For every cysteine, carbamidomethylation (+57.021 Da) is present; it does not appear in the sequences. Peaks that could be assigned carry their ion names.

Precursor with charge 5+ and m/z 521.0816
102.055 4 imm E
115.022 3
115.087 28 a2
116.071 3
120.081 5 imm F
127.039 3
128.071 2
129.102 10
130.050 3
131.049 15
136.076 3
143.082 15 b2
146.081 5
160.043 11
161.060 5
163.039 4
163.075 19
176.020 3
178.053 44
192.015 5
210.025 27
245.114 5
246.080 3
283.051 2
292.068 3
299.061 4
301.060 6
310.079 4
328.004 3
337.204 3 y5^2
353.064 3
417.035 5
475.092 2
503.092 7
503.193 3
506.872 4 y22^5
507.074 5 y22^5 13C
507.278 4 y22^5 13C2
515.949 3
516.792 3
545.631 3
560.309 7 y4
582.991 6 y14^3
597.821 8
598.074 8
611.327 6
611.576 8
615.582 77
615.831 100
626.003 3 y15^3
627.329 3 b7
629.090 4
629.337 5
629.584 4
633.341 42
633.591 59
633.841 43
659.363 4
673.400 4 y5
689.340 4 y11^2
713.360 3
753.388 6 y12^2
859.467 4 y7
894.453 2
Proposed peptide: AAAERGAVELKKNEFQGELEKQR
Match confidence: 0.90
Mods: none
Chemical formula: C111H185N35O37
Calculated monoisotopic mass: 2600.3671 Da
Mass error: +1.7 ppm
Explained intensity: 15%
Neutral mass: 2600.372 Da
Order taken from the database: A3-A7, L10-K11, N13-Q16, G17-E18, E20-R23

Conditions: Organism of origin: Homo sapiens. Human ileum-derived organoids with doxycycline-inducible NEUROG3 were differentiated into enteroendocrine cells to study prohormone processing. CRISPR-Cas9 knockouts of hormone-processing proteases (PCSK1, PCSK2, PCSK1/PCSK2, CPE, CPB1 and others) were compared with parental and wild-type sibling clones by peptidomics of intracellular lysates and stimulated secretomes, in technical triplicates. Which protease was used? None; the peptides were measured undigested. Which instrument? Orbitrap Exploris 480.